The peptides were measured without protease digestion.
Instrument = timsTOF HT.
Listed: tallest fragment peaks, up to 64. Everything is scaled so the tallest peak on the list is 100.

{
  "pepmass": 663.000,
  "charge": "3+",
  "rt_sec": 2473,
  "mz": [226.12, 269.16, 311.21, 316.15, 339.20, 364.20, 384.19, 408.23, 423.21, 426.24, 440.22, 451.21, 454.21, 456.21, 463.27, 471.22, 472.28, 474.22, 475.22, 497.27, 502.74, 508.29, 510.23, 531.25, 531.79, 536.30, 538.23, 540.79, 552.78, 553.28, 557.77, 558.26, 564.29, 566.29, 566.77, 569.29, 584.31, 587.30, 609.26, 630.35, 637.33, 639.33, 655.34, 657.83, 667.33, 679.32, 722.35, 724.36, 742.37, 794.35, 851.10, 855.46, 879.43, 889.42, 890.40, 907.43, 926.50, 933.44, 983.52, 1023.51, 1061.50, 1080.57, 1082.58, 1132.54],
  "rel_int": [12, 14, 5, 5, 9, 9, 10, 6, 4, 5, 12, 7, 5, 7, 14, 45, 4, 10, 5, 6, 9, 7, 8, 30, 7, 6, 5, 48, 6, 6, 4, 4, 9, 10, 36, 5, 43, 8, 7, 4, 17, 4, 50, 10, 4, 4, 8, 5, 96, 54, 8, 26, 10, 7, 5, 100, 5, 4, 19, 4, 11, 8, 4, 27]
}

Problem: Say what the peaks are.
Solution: 269.16 [y2 +LH] | 384.19 [y3 +D] | 471.22 [y4 +S] | 584.31 [y5 +L] | 655.34 [y6 +A] | 742.37 [y7 +S] | 855.46 [y8 +L] | 926.50 [y9 +A] | 983.52 [y10 +G] | 1080.57 [y11 +P] | 540.79 [y11(2+)] | 451.21 [b5] | 564.29 [b6 +L] | 679.32 [b7 +D] | 794.35 [b8 +D] | 907.43 [b9 +L] | 454.21 [b9(2+)] | 502.74 [b10(2+) +P] | 1061.50 [b11 +G] | 531.25 [b11(2+)] | 1132.54 [b12 +A] | 566.77 [b12(2+)] | 566.29 [y5-18] | 637.33 [y6-18] | 724.36 [y7-18] | 531.79 [y11-18(2+)] | 889.42 [b9-18] | 890.40 [b9-17] | 557.77 [b12-18(2+)] | 558.26 [b12-17(2+)] | 657.83 [b14-18(2+)] | 423.21 [a5] | 536.30 [a6] | 879.43 [a9] | 226.12 [internal PGA] | 316.15 [internal LSD] | 339.20 [internal LPGA] | 426.24 [internal PGALS] | 497.27 [internal PGALSA]

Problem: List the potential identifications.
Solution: NAAGHLDDLPGALSALSDLH
Certainty: secure